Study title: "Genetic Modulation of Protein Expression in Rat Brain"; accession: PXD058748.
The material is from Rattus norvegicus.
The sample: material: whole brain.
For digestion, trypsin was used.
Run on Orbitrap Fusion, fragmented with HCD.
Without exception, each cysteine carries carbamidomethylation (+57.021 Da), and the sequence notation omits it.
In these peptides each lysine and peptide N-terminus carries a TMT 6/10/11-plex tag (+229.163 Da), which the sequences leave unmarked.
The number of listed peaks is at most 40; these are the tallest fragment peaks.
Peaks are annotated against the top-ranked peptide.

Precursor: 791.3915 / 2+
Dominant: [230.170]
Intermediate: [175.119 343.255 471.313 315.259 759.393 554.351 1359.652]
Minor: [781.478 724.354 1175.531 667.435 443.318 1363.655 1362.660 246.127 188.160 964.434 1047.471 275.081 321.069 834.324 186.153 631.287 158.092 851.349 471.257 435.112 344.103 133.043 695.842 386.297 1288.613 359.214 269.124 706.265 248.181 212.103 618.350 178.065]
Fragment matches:
- tag ion, 230.170
- y1+, 175.119
- b1+, 343.255
- b2+, 471.313
- a1+, 315.259
- precursor-CH4SO++, 759.393
- b3-CH4SO+, 554.351
- b5-CH4SO+, 781.478
- y9-CH4SO+, 1175.531
- b4-CH4SO+, 667.435
- a2+, 443.318
- y7+, 964.434
- y8-CH4SO+, 1047.471
- y6-NH3+, 834.324
- y1-NH3+, 158.092
- y6+, 851.349
- int(NCC), 435.112
- imm. C(cam), 133.043
- b3+, 618.350
Possible identities:
1. LQM(ox)LNCCIER (99%)
Precursor mass error: +0.5 ppm
Share of listed intensity explained: 72%
Bond coverage: 5 of 9
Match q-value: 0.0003
Precursor neutral mass: 1580.768 Da